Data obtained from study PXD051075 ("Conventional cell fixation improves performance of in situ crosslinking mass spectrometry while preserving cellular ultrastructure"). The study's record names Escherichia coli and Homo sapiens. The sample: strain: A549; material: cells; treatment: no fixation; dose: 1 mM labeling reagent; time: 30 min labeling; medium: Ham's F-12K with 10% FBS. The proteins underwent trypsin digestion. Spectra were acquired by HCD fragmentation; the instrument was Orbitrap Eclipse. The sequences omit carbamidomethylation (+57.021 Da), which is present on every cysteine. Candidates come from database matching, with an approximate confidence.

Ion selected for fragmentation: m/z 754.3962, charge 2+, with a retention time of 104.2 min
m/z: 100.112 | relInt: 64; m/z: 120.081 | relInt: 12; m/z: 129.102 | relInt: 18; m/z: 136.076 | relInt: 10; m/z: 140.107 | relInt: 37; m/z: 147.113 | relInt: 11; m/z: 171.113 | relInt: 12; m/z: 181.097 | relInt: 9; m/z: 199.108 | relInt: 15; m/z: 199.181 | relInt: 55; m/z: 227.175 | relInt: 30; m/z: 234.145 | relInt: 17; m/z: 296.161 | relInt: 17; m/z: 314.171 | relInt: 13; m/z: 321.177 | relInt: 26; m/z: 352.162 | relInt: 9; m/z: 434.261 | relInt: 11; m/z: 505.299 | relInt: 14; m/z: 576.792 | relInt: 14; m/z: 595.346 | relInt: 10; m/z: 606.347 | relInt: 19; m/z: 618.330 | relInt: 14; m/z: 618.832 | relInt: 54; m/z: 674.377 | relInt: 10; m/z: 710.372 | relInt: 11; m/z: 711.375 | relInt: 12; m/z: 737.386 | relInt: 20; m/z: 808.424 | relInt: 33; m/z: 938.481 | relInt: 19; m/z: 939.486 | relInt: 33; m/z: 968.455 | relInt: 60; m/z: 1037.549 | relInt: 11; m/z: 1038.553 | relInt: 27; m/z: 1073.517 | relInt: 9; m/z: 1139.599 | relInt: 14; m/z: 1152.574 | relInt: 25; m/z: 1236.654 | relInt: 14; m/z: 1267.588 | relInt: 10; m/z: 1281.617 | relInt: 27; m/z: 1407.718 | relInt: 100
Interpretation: LLEK[+56.0262]CAMTALSSK (fairly high, 90%)
Modifications: propionylation on K4
Formula: C64H114N16O21S2
Calculated mass: 1506.7786 Da
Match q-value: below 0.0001
Protein match: T-complex protein 1 subunit eta (CCT7, Q99832)
Organism: Homo sapiens
Order not fixed by the main ion series: none
Identified fragments:
147.113,y1
234.145,y2
321.177,y3
434.261,y4
505.299,y5
606.347,y6
737.386,y7
808.424,y8
968.455,y9
1152.574,y10
576.792,y10^2
1281.617,y11
227.175,b2
129.102,y1-18
199.181,a2